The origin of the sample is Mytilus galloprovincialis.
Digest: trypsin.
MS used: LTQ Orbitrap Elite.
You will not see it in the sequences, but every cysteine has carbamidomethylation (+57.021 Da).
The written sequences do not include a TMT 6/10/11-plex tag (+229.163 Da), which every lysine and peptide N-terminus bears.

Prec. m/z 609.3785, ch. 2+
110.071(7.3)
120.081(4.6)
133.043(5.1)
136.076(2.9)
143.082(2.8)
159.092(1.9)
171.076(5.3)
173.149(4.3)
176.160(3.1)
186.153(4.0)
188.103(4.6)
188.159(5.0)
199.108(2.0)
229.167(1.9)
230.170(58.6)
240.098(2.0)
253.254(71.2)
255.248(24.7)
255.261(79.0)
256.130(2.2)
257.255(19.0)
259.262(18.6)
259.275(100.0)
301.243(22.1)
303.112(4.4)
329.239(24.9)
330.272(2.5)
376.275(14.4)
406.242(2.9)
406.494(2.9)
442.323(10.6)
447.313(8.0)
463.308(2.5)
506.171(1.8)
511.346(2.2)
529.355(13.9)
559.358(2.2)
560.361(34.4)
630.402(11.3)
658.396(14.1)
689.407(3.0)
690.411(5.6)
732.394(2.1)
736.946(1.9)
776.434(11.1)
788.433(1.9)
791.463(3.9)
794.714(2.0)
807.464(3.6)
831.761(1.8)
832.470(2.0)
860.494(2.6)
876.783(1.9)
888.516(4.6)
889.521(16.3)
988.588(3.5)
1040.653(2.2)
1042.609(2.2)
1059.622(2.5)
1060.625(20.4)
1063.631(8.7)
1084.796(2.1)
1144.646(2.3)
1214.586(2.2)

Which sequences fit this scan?
VISEPSK
Estimated probability: 0.99

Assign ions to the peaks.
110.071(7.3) none
120.081(4.6) none
133.043(5.1) none
136.076(2.9) none
143.082(2.8) none
159.092(1.9) none
171.076(5.3) none
173.149(4.3) none
176.160(3.1) none
186.153(4.0) none
188.103(4.6) none
188.159(5.0) none
199.108(2.0) none
229.167(1.9) none
230.170(58.6) tag ion
240.098(2.0) none
253.254(71.2) none
255.248(24.7) none
255.261(79.0) none
256.130(2.2) none
257.255(19.0) none
259.262(18.6) none
259.275(100.0) none
301.243(22.1) a_1
303.112(4.4) none
329.239(24.9) b_1
330.272(2.5) none
376.275(14.4) y_1
406.242(2.9) none
406.494(2.9) none
442.323(10.6) b_2
447.313(8.0) none
463.308(2.5) y_2
506.171(1.8) none
511.346(2.2) b_3-H2O
529.355(13.9) b_3
559.358(2.2) none
560.361(34.4) y_3
630.402(11.3) a_4
658.396(14.1) b_4
689.407(3.0) y_4
690.411(5.6) none
732.394(2.1) none
736.946(1.9) none
776.434(11.1) y_5
788.433(1.9) none
791.463(3.9) none
794.714(2.0) none
807.464(3.6) none
831.761(1.8) none
832.470(2.0) none
860.494(2.6) none
876.783(1.9) none
888.516(4.6) none
889.521(16.3) y_6
988.588(3.5) none
1040.653(2.2) none
1042.609(2.2) none
1059.622(2.5) none
1060.625(20.4) none
1063.631(8.7) none
1084.796(2.1) none
1144.646(2.3) none
1214.586(2.2) none

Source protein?
Translation initiation factor 4G (MGAL_10B057289, A0A8B6CJK6), residues 476 to 482.